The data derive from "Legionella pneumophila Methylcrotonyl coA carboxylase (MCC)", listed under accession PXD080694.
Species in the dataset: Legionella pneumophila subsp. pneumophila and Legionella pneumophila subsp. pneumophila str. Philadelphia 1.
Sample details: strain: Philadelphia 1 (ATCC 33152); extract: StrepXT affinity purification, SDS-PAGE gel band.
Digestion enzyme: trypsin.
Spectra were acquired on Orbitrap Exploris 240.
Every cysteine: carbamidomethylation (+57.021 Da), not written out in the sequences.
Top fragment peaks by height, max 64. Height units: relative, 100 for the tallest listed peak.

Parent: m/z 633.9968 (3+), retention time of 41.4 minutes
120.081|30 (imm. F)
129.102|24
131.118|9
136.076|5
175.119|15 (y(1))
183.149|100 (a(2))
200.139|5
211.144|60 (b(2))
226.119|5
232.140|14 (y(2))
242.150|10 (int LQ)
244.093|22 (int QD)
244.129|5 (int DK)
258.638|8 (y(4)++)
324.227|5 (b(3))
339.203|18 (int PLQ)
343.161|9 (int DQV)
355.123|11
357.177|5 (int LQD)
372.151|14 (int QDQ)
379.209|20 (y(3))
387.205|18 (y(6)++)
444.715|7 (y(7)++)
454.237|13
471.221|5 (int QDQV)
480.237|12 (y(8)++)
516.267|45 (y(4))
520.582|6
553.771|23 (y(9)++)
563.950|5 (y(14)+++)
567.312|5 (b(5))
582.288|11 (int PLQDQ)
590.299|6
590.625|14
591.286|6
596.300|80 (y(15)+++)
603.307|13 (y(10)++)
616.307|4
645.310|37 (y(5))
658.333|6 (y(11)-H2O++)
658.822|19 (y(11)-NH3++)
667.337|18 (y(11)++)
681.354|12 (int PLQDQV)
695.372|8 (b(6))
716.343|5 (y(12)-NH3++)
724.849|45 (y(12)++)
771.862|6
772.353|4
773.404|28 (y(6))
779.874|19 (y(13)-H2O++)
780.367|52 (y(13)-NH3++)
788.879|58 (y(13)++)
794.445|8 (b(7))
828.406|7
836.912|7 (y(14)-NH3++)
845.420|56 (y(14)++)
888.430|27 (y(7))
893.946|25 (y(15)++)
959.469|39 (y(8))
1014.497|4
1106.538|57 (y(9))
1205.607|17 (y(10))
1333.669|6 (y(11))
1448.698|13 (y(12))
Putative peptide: LPLQDQVFADKEHFGR
Certainty: high
Elemental formula: C86H130N24O25 | Mass error: +2.5 ppm | Matched intensity: 90% | Cleavages seen: 15 of 15 | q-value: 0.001 | Source protein: Propionyl CoA carboxylase beta subunit (lpg1827, Q5ZUH1) | Location: 150-165 | Observed mass: 1898.969 Da | Termini: one end was not made by the enzyme